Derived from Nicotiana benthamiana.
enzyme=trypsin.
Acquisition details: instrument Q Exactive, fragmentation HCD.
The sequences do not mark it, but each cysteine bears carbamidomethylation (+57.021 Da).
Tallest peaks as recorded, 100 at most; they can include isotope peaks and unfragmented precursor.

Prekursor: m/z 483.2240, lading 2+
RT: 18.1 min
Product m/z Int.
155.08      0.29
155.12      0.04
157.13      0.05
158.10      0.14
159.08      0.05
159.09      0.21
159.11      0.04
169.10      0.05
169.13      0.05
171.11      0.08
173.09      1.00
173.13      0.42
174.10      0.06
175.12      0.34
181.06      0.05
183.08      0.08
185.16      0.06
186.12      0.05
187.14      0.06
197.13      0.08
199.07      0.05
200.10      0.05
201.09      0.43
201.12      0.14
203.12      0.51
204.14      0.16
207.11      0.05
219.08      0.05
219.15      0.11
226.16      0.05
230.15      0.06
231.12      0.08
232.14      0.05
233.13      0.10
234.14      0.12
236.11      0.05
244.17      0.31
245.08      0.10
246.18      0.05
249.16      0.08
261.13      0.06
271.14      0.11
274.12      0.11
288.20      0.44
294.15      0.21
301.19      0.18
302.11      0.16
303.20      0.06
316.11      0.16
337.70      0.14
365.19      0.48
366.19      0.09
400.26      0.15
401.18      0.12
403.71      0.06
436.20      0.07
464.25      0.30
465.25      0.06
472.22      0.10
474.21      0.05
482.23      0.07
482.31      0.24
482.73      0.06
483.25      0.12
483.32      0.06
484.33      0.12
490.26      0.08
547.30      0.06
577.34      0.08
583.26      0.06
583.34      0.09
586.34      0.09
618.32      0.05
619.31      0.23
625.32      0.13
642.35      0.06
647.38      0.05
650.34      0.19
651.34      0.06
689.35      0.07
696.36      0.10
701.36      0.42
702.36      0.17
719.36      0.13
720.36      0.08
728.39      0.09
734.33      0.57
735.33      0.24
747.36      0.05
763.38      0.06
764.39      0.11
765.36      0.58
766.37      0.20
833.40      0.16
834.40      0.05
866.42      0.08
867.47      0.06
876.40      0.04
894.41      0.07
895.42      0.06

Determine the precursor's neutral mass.
Result 964.433 Da; calc: (m/z − 1.00728) × 2.

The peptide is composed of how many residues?
8 amino acid residues.

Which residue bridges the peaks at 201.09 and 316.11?
Gap of 115.02 observed, consistent with residue mass 115.03 for aspartate (D).

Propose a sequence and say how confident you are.
AEDWVAM[Oxidation]K (prob. 0.99)

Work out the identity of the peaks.
159.09 [imm. W] | 173.09 [a2] | 174.10 [a2 13C] | 183.08 [b2-H2O] | 201.09 [b2] | 230.15 [y2-CH4SO] | 294.15 [y2] | 301.19 [y3-CH4SO] | 316.11 [b3] | 365.19 [y3] | 366.19 [y3 13C] | 400.26 [y4-CH4SO] | 401.18 [int DWV] | 464.25 [y4] | 474.21 [parent-H2O++] | 583.26 [b5-H2O] | 586.34 [y5-CH4SO] | 650.34 [y5] | 651.34 [y5 13C] | 701.36 [y6-CH4SO] | 702.36 [y6-CH4SO 13C] | 747.36 [y6-H2O] | 765.36 [y6] | 766.37 [y6 13C] | 876.40 [y7-H2O] | 894.41 [y7]